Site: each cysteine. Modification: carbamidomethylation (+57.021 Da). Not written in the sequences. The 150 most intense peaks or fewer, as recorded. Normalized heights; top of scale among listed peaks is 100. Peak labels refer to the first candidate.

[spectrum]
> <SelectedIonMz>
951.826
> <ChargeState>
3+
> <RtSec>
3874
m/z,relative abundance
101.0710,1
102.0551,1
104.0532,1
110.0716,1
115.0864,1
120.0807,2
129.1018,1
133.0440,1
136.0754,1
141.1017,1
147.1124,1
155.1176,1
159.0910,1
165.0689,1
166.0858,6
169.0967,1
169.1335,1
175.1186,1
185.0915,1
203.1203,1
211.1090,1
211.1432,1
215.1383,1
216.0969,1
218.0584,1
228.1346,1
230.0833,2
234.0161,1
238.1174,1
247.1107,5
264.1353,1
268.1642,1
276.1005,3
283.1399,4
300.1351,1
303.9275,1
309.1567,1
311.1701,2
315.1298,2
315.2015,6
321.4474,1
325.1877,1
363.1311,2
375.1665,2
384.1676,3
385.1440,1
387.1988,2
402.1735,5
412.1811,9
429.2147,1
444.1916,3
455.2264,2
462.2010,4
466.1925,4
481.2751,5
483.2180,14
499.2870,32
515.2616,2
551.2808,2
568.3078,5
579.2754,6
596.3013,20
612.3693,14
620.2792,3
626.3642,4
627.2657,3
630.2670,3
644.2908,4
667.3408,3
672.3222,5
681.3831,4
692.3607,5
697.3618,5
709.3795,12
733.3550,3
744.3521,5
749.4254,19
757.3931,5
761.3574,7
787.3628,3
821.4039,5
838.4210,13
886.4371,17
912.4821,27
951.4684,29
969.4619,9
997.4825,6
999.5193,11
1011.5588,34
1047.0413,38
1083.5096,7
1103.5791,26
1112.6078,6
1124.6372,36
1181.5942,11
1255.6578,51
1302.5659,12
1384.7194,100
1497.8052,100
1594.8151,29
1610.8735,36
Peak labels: 1497.8052 y13 | 1384.7194 y12 | 1255.6578 y11 | 1047.0413 y19^2 | 1124.6372 y10 | 1610.8735 y14 | 1011.5588 y9 | 499.2870 y5 | 912.4821 y8 | 1103.5791 y20^2 | 596.3013 internal PANEAL | 749.4254 y7 | 483.2180 internal PANEA | 612.3693 y6 | 412.1811 internal PANE | 761.3574 b6 | 315.2015 y3 | 697.3618 b6-CH4SO | 247.1107 b2 | 481.2751 y5-H2O | 402.1735 internal QSW | 283.1399 internal PAN | 462.2010 b4 | 276.1005 internal M[Oxidation]Q | 444.1916 b4-H2O | 630.2670 b5-H2O | 375.1665 b3 | 315.1298 internal ANE | 363.1311 internal M[Oxidation]QS | 515.2616 internal QSWL | 311.1701 b3-CH4SO | 387.1988 internal SWL | 159.0910 W immonium | 216.0969 internal QS | 136.0754 Y immonium | 147.1124 y1 | 211.1432 internal LP | 169.0967 internal PA | 129.1018 y1-H2O | 101.0710 Q immonium | 185.0915 internal PS | 141.1017 internal PA-CO | 110.0716 H immonium | 102.0551 E immonium | 104.0532 M immonium
Peptide candidates:
  VM[Oxidation]QSWLPANEALLEMIVYHLPSPAK - 0.99
Modified residues: oxidation on M2
Formula: C131H205N31O36S2
Theoretical neutral mass: 2852.4605 Da
Backbone bonds with an ion: 17 of 24
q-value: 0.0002
Source protein: Elongation factor Tu, chloroplastic (PPAR00522_LOCUS3207, A0A6U0UDS7)
Location: 323-347
Precursor neutral mass: 2852.456 Da

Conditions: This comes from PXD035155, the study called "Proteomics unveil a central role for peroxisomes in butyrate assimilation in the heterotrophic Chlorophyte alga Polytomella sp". Sample origin: Polytomella sp. SAG 198.80. The sample: strain: SAG 198.80; material: cells; medium: HBP medium with butyrate (1 gC/L); time: exponential growth phase. The proteins were cleaved with trypsin. Spectra from Q Exactive HF.